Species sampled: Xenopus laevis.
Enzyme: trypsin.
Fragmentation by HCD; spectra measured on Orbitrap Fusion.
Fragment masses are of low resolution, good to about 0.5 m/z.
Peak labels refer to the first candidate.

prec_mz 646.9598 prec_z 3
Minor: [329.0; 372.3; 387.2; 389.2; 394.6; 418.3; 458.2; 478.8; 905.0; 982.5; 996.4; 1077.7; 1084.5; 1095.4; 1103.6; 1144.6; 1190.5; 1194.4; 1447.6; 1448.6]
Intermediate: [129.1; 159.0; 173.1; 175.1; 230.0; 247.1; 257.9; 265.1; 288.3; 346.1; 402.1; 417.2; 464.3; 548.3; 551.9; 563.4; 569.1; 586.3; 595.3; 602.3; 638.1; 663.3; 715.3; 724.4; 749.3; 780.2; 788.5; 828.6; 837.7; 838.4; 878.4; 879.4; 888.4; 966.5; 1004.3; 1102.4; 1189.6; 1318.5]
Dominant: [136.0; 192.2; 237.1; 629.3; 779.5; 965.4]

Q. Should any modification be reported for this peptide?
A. The answer is no.

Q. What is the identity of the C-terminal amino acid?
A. That is arginine (R).

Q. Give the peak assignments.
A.
y1 +R 175.1
y4 +SCV 464.3
y5 +V 563.4
y6 +W 749.3
y7 +E 878.4
y8 +S 965.4
y9 +H 1102.4
y9 2+ 551.9
y10 +S 1189.6
y10 2+ 595.3
y11 +E 1318.5
y12 +E 1447.6
y12 2+ 724.4
y13 2+ +Q 788.5
y14 2+ +V 837.7
y15 2+ +T 888.4
b2 +YT 265.1
y9-H2O 1084.5
y10-H2O 2+ 586.3
y12-H2O 2+ 715.3
y13-H2O 2+ 779.5
b2-H2O 247.1
b3-H2O 346.1
b8-H2O 2+ 478.8
a2 237.1
immonium Y 136.0
immonium W 159.0
y7 isotope 879.4
y8 isotope 966.5
y12 isotope 1448.6

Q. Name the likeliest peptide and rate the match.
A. YTVQEESHSEWVSCVR - confident, 99%

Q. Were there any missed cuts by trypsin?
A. No.